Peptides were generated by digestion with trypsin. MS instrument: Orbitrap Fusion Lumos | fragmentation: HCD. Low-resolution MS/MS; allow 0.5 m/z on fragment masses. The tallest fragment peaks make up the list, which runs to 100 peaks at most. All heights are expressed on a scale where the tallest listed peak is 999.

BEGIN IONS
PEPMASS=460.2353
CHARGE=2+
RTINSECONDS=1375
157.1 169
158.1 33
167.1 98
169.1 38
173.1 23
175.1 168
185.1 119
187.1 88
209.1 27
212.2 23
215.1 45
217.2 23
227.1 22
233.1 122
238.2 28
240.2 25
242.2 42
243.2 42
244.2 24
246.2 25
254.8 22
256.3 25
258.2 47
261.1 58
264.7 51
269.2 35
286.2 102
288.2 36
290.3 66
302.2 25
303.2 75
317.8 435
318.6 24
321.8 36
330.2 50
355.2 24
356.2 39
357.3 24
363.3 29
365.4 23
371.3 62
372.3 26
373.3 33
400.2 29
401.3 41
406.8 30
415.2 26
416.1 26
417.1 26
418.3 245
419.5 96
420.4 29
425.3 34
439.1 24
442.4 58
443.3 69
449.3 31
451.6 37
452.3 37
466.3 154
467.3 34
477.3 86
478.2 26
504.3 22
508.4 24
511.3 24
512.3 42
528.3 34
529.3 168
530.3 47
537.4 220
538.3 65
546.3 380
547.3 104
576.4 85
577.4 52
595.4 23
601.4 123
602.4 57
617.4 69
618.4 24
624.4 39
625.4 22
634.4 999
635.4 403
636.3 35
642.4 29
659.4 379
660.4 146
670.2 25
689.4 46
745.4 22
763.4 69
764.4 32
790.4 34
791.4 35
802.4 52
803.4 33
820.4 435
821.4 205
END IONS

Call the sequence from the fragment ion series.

A precursor at m/z 460.2353 with charge 2+ means a neutral mass of 918.456 Da.

y ladder (C-terminus first), start = water + proton (19.018):
y1 175.1: +156.1 = R
y2 303.2: +128.1 = K/Q
y3 466.3: +163.1 = Y
y4 537.4: +71.1 = A
y5 634.4: +97.0 = P
y6 763.4: +129.0 = E
y7 820.4: +57.0 = G
From the final y ion to the whole peptide (MH+): 99.1 = V

b ladder, starting at 1.007 for a proton, read from the N-terminus:
b 157.1: +156.1 = maybe R, or G + V; order not shown
b 286.2: +129.1 = E

The sequence assigned to this spectrum is VGEPAYQR, and its computed mass is 918.456 Da. The ladders do not distinguish K from Q.

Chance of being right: 0.99
Fragment assignments: 175.1 = y1; 303.2 = y2; 466.3 = y3; 537.4 = y4; 634.4 = y5; 317.8 = y5^2; 763.4 = y6; 820.4 = y7; 157.1 = b2; 286.2 = b3; 449.3 = y3-NH3; 802.4 = y7-H2O; 258.2 = a3; 467.3 = y3+i; 538.3 = y4+i; 635.4 = y5+i; 764.4 = y6+i; 821.4 = y7+i